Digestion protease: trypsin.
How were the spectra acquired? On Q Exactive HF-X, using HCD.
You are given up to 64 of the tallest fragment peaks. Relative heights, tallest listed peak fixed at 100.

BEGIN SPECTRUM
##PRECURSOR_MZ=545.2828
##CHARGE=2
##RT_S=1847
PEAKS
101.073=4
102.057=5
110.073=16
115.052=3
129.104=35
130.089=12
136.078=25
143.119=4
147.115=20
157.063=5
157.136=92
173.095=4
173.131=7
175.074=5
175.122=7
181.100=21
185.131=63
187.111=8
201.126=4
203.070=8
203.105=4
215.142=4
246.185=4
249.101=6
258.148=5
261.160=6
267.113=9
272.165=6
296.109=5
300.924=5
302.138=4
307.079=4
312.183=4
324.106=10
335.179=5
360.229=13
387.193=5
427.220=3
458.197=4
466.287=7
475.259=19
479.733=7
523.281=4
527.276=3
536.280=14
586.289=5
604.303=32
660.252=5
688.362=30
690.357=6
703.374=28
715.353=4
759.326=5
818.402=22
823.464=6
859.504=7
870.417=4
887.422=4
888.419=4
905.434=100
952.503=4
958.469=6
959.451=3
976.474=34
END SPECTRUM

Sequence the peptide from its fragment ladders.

For precursor m/z 545.2828 and charge 2+: neutral mass 1088.551 Da.

y ions in order from the C-terminus, measured from water plus a proton (19.018):
y1 147.115: +128.097 = K
y2 246.185: +99.070 = V
y3 360.229: +114.044 = N
y4 475.259: +115.030 = D
y5 604.303: +129.044 = E
y6 703.374: +99.071 = V
y7 818.402: +115.028 = D
y8 905.434: +87.032 = S
y9 976.474: +71.040 = A
Between the last y ion and the whole peptide (MH+): 113.08 = L/I

b series (read from the N-terminus; start 1.007, a proton):
b2 185.131: +184.124 = a gap that fits A + L/I (order open)
b3 272.165: +87.034 = S
b4 387.193: +115.028 = D

matched_peptide = LASDVEDNVK; calculated_mass = 1088.535 Da. Caveat: nothing in these steps tells L from I.

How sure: very high
Peak annotations: imm(E) 102.057; y1-H2O 129.104; y1-NH3 130.089; y1 147.115; a2 157.136; internal SD-CO 175.074; b2 185.131; internal SD 203.070; y2 246.185; b3 272.165; internal SDV 302.138; y3 360.229; b4 387.193; internal VEDN 458.197; y4 475.259; y9-H2O^2+ 479.733; prec-H2O^2+ 536.280; y5-H2O 586.289; y5 604.303; y6 703.374; y7 818.402; y8-H2O 887.422; y8-H2O isotope 888.419; y8 905.434; y9-H2O 958.469; y9-NH3 959.451; y9 976.474